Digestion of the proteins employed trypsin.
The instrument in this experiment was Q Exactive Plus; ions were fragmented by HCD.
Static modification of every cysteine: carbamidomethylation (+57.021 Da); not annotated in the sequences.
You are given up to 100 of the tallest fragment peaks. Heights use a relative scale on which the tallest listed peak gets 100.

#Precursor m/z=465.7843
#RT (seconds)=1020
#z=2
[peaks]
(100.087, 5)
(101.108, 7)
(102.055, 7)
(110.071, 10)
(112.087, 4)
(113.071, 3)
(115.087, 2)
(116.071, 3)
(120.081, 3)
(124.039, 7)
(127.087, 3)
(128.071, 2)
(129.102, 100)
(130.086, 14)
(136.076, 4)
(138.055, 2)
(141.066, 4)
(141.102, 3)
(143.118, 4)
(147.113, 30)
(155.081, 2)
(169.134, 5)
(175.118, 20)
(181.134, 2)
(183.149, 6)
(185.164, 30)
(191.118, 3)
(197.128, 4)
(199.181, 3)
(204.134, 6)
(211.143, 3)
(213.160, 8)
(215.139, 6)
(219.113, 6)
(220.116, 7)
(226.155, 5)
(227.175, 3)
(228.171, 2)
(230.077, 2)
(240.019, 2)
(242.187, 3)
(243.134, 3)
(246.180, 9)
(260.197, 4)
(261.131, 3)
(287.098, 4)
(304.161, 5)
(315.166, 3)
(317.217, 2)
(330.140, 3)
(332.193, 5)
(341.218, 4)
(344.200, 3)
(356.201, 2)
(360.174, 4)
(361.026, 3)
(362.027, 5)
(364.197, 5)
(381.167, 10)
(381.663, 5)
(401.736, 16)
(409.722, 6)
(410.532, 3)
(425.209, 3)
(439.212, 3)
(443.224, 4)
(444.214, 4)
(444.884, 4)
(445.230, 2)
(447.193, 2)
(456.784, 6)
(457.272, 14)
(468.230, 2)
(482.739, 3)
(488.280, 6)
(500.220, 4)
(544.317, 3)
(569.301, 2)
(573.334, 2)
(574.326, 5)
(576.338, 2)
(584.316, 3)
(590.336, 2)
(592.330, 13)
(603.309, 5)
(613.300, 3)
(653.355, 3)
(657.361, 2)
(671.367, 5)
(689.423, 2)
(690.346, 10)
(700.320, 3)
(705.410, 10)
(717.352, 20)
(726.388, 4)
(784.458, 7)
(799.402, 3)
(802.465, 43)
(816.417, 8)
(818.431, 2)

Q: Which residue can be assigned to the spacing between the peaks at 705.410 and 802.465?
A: The step is 97.055; proline (P) has residue mass 97.053 and matches it.

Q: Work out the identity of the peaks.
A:
ion	m/z
y1 +K	147.113
y2 +L	260.197
y6	592.330
y7 +L	705.410
y8 +P	802.465
y8++	401.736
b2 +KP	226.155
b7	671.367
b8 +L	784.458
y1-H2O	129.102
y1-NH3	130.086
y2-H2O	242.187
y6-H2O	574.326
y7-H2O++	344.200
b7-H2O	653.355
a1	101.108
precursor-H2O++	456.784
precursor-NH3++	457.272

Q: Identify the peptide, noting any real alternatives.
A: KPLSTGSLK
Match probability: 99%

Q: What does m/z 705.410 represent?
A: What appears at m/z 705.410 is y7, namely the last 7 residues (LSTGSLK), charge 1+.